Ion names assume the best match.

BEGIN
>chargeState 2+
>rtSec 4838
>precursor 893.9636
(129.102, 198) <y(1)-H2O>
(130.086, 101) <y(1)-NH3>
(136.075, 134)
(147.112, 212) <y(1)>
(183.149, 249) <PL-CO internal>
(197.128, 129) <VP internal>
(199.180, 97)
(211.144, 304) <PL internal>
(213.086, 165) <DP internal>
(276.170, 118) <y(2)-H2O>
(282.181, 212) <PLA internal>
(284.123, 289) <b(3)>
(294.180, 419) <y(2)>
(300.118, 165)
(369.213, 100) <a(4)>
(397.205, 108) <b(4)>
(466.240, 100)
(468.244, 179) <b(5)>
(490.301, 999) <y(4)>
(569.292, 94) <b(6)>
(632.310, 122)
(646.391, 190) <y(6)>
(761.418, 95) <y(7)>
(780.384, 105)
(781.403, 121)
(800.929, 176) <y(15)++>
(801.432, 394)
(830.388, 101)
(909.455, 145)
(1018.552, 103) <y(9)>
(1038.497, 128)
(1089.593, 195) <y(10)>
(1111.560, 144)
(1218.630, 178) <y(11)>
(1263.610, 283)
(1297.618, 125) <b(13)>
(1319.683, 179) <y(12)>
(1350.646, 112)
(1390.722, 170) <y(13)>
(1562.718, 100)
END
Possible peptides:
#1 ADPLATEAEKDGVPVFK: 99%
Share of listed intensity explained: 70%
Backbone bonds with an ion: 12 of 16
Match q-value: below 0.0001
Protein match: formyltetrahydrofolate dehydrogenase (aldh1l1, A0A8C4HCS5)
Order not shown by the fragments: A1-D2, E9-K10, G12-V13, P14-V15

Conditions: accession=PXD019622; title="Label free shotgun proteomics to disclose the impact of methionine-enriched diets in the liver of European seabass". This one is from Dicentrarchus labrax. The sample was digested using trypsin. Run on Q Exactive.